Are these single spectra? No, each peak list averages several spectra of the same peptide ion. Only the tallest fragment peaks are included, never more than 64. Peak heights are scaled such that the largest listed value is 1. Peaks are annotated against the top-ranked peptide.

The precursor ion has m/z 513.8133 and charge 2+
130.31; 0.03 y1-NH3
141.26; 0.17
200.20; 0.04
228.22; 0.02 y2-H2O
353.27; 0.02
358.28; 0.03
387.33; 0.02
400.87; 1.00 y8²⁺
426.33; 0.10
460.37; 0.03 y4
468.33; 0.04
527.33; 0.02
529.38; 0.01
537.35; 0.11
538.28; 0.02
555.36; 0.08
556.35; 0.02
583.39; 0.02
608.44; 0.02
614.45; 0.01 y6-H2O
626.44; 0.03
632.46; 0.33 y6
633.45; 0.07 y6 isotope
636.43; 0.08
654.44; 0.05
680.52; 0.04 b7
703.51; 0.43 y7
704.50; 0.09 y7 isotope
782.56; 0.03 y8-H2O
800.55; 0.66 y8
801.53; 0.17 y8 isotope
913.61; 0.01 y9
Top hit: LLPADGITVK
Estimated probability: 99%
Modifications: none; Formula: C47H83N11O14; Calculated mass: 1025.6121 Da; Share of listed intensity explained: 77%; Stretches of unproven order: D5-G6, T8-K10

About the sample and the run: Sample origin: Zea mays. Fragmentation was carried out by HCD. MS2 resolution: low (0.5 m/z tolerance).